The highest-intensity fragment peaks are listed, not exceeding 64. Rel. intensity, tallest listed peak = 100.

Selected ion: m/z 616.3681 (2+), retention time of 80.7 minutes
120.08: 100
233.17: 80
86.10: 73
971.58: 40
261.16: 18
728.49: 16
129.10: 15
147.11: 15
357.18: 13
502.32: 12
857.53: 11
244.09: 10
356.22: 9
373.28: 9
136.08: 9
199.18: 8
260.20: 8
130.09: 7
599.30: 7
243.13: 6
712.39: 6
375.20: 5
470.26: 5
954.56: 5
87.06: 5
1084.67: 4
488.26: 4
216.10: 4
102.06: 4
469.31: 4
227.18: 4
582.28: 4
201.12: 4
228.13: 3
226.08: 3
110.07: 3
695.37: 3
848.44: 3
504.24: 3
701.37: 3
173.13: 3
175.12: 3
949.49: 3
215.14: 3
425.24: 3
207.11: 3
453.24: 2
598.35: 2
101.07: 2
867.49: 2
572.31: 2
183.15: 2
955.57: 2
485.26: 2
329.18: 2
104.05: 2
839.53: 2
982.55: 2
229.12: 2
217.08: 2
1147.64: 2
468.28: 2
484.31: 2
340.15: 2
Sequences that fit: {"FLNELIELLK": "medium", "FLNEIIELLK": "very low"}
Measured neutral mass: 1230.722 Da
Peak identities (best match): 86.10 Imm-L/I; 87.06 Imm-N; 102.06 Imm-E; 120.08 Imm-F; 129.10 y1-H2O; 130.09 y1-NH3; 147.11 y1; 199.18 internal LI-CO; 215.14 internal EL-CO; 216.10 internal NE-CO; 226.08 internal NE-H2O; 227.18 internal LI; 228.13 internal LN; 233.17 a2; 243.13 internal EL; 244.09 internal NE; 260.20 y2; 261.16 b2; 356.22 internal ELI; 357.18 internal LNE; 373.28 y3; 375.20 b3; 484.31 y4-H2O; 485.26 internal ELIE; 502.32 y4; 504.24 b4; 728.49 y6; 839.53 y7-H2O; 857.53 y7; 954.56 y8-NH3; 971.58 y8; 1084.67 y9

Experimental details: Sample: Maribacter sp. MAR_2009_72. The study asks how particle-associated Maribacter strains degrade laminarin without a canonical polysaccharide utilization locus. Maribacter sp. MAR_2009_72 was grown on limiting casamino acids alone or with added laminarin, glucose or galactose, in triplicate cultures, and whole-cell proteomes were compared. Digestion enzyme: trypsin. Fragmentation by HCD; spectra measured on Q Exactive HF.